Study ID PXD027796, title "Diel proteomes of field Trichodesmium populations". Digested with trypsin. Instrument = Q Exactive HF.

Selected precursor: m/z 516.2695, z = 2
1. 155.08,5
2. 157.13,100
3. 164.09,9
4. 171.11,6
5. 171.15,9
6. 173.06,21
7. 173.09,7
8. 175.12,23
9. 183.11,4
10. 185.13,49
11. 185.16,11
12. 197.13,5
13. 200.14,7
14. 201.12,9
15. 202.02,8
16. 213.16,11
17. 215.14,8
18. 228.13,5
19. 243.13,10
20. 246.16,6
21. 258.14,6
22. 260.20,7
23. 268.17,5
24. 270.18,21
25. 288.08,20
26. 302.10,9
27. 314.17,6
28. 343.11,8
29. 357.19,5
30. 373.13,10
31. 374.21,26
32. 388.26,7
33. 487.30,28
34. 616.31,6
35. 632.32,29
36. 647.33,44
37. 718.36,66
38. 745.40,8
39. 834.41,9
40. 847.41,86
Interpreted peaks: [(175.12, "y1"), (246.16, "y2"), (374.21, "y3"), (487.30, "y4"), (647.33, "y5"), (718.36, "y6"), (847.41, "y7"), (185.13, "b2"), (314.17, "b3"), (357.19, "y3-NH3"), (157.13, "a2"), (215.14, "int(LE-CO)"), (243.13, "int(LE)")]
Candidate sequences: {"ALEAC(cam)IQAR": "high"}
Bonds covered: 7 of 8
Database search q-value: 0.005
Measured neutral mass: 1030.524 Da
Cleavage: one end was not made by the enzyme
Order not shown by the fragments: A1-L2